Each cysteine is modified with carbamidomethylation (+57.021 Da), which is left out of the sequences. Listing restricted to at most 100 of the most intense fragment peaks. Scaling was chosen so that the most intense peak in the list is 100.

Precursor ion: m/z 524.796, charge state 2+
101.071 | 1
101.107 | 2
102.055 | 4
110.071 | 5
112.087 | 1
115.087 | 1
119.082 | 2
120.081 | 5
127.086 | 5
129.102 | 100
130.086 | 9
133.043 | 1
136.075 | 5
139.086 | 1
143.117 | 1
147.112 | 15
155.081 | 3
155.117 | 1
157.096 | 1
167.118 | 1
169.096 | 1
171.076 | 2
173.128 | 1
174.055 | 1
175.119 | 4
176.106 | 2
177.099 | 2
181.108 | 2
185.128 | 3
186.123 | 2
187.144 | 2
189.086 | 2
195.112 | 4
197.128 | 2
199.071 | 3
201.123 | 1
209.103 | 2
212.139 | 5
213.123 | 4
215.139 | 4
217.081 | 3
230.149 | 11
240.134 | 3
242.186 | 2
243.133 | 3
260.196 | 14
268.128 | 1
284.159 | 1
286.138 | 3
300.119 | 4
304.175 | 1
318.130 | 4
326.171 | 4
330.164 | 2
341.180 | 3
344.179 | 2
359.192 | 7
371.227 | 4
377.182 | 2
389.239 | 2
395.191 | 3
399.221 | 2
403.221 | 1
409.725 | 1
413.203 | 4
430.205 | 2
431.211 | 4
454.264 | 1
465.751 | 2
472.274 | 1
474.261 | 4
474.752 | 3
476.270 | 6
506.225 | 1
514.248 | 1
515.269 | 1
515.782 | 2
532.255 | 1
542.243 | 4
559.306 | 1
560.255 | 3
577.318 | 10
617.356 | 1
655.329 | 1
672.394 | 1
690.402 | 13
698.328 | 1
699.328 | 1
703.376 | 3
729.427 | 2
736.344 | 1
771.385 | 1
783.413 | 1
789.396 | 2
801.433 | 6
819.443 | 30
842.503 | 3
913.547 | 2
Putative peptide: TKELTSELK, probability 0.99
Modified residues: none | Monoisotopic mass: 1047.5812 Da | Matched intensity: 65% | Bonds covered: 7 of 8 | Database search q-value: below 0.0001 | From protein: Neutrophil gelatinase-associated lipocalin (LCN2, P80188) | Taxon: Homo sapiens | Precursor neutral mass: 1047.577 Da | Stretches of unproven order: T1-K2
Fragment annotation: imm. K = 101.107 | imm. E = 102.055 | y1-H2O = 129.102 | y1-NH3 = 130.086 | y1 = 147.112 | b2-H2O = 212.139 | b2-NH3 = 213.123 | b2 = 230.149 | y2-H2O = 242.186 | y2 = 260.196 | internal TSE-H2O = 300.119 | internal TSE = 318.130 | internal ELT-H2O = 326.171 | internal SEL = 330.164 | b3-H2O = 341.180 | internal ELT = 344.179 | b3 = 359.192 | y3-H2O = 371.227 | y3 = 389.239 | internal ELTS = 431.211 | b4-H2O = 454.264 | b4 = 472.274 | y4 = 476.270 | y5-H2O = 559.306 | y5 = 577.318 | y6-H2O = 672.394 | y6 = 690.402 | b7-H2O = 771.385 | b7 = 789.396 | y7-H2O = 801.433 | y7 = 819.443

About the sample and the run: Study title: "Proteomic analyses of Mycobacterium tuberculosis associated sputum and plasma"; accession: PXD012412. Species in the dataset: Mycobacterium tuberculosis and Homo sapiens. Proteins digested by filter-aided sample preparation (FASP) with trypsin; shotgun LC-MS/MS on an Ultimate 3000 nano-LC coupled to a Q Exactive mass spectrometer, data-dependent acquisition. Conditions of this sample: extract: FASP tryptic digest. The protease used was trypsin. Data were collected with HCD fragmentation on Q Exactive.